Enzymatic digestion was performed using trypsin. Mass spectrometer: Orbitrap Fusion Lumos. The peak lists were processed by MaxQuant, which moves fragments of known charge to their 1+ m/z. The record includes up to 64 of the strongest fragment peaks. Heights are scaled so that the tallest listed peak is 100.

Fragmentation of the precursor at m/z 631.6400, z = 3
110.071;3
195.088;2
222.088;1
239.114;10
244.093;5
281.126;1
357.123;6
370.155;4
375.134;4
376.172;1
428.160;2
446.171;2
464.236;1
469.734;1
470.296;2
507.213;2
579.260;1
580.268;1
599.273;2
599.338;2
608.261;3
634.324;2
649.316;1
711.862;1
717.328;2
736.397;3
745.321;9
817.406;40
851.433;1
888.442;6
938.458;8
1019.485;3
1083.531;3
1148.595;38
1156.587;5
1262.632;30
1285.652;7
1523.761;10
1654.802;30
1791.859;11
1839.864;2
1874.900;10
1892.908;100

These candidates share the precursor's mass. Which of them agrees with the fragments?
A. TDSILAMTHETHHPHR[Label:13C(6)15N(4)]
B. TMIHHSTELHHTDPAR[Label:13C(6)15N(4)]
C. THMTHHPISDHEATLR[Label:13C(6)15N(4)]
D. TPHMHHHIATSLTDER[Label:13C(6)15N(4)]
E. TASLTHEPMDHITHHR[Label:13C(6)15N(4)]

Answer: C

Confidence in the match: 99%
Fragment ions: 110.071 [imm H], 239.114 [b(2)+], 370.155 [b(3)+], 376.172 [int THH], 469.734 [y(8)++], 470.296 [y(4)+], 507.213 [int HMTH], 579.260 [b(10)++], 580.268 [a(5)+], 599.338 [y(5)+], 608.261 [b(5)+], 634.324 [y(11)-H2O++], 711.862 [y(12)++], 717.328 [a(6)+], 736.397 [y(6)+], 745.321 [b(6)+], 851.433 [y(7)+], 938.458 [y(8)+], 1148.595 [y(10)+], 1285.652 [y(11)+], 1523.761 [y(13)+], 1654.802 [y(14)+], 1791.859 [y(15)+], 1892.908 [precursor+]